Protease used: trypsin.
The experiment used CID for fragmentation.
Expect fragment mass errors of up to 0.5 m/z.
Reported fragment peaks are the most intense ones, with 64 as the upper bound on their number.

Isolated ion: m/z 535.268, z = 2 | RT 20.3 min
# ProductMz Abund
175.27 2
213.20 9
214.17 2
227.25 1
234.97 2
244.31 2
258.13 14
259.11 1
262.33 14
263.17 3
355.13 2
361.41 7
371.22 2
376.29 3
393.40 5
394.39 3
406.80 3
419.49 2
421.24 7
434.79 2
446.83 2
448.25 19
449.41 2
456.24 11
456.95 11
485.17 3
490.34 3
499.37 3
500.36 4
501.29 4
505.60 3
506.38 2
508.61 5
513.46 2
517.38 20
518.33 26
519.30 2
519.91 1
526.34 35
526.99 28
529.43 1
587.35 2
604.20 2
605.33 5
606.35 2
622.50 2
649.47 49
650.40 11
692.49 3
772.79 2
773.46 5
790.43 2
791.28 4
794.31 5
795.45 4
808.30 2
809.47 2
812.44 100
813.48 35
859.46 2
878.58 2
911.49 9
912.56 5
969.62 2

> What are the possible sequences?
  TGVYNSSVSR (99%)

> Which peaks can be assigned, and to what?
- 812.44: y7
- 649.47: y6
- 526.34: precursor-H2O^2
- 813.48: y7 M+1
- 518.33: y5-NH3 or b5-NH3
- 517.38: y5-H2O or b5-H2O
- 448.25: y4
- 258.13: b3
- 262.33: y2
- 650.40: y6 M+1
- 456.24: y8^2
- 911.49: y8
- 421.24: b4
- 912.56: y8 M+1
- 605.33: b6-NH3
- 406.80: y7^2
- 790.43: b8-H2O
- 175.27: y1
- 808.30: b8
- 449.41: y4 M+1
- 606.35: b6-NH3 M+1